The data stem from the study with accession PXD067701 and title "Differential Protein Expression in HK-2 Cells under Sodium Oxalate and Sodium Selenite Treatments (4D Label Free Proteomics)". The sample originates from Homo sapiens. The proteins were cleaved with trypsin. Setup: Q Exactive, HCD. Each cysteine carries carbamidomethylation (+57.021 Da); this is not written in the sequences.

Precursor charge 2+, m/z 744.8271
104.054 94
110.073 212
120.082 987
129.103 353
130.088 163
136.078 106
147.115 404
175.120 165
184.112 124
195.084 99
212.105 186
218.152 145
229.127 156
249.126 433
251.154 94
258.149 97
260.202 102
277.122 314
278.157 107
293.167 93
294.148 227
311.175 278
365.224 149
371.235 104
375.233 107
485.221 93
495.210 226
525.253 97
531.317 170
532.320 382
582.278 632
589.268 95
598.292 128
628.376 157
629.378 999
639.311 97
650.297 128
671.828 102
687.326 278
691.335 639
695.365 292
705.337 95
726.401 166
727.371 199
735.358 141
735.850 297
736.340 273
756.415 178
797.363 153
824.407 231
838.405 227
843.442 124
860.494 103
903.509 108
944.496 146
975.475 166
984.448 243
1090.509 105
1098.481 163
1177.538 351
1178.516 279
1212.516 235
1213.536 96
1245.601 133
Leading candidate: FENNCEIGCFAK
Probability: 0.99
Mods: only the fixed ones
Elemental formula: C63H93N17O21S2
Mass error: +15.0 ppm
Backbone bonds with an ion: 10 of 11
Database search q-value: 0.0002
Specificity: one end was not made by the enzyme
Fragment annotation:
120.082: imm F
582.278: y5
249.126: a2
147.115: y1
129.103: y1-H2O
277.122: b2
695.365: y6
984.448: y8
1212.516: y10
824.407: y7
130.088: y1-NH3
1098.481: y9
365.224: y3
218.152: y2
525.253: y4